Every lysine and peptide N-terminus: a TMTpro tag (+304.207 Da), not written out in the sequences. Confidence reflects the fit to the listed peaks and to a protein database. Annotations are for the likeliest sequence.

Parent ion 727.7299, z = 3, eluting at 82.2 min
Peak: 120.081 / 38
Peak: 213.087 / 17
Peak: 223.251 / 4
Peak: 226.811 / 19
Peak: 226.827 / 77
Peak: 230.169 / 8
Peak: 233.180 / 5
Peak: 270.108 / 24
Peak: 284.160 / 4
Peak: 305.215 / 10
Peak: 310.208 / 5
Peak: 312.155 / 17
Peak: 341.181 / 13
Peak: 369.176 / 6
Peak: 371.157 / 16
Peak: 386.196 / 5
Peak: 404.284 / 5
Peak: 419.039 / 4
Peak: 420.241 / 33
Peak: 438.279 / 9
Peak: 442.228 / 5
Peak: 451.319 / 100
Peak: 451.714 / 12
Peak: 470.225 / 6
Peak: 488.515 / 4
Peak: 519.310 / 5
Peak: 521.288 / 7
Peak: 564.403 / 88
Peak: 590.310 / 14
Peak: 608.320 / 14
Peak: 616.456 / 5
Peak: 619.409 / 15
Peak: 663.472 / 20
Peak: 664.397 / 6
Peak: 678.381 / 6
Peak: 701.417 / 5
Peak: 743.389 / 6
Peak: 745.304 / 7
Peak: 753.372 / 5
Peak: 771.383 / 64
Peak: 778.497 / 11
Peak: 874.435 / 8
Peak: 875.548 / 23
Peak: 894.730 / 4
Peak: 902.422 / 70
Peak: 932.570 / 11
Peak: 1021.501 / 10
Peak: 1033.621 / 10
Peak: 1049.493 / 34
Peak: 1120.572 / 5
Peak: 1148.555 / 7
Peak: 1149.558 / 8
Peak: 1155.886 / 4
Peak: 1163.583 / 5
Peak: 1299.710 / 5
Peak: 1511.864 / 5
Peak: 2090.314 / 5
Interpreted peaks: [(451.319, "y1+ +K"), (564.403, "y2+ +I"), (663.472, "y3+ +V"), (778.497, "y4+ +D"), (875.548, "y5+ +P"), (438.279, "y5++"), (932.570, "y6+ +G"), (1033.621, "y7+ +T"), (420.241, "b1+ +N[+0.9840]"), (521.288, "b2+ +T"), (608.320, "b3+ +S"), (771.383, "b4+ +Y"), (902.422, "b5+ +M"), (1049.493, "b6+ +F"), (1148.555, "b7+ +V"), (590.310, "b3-H2O+"), (753.372, "b4-H2O+"), (743.389, "a4+"), (1021.501, "a6+"), (213.087, "int PD"), (270.108, "int GPD"), (312.155, "int PDV"), (369.176, "int GPDV"), (371.157, "int TGPD"), (120.081, "Imm-F"), (305.215, "whole tag"), (1149.558, "b7+ isotope")]
First choice: N[+0.9840]TSYMFVTGPDVIK
Confidence: high, 99%
Mods: deamidation on N1; Formula: C87[13C]14H159N17[15N]4O29S; Monoisotopic mass: 2180.1684 Da; Precursor error: -0.3 ppm; Share of listed intensity explained: 72%; Bond coverage: 13 of 13; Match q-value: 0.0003; Taxon: Bdellovibrio bacteriovorus; Neutral mass: 2180.168 Da; Stretches of unproven order: none

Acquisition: The proteins were cleaved with trypsin. Acquisition was done on Orbitrap Fusion Lumos.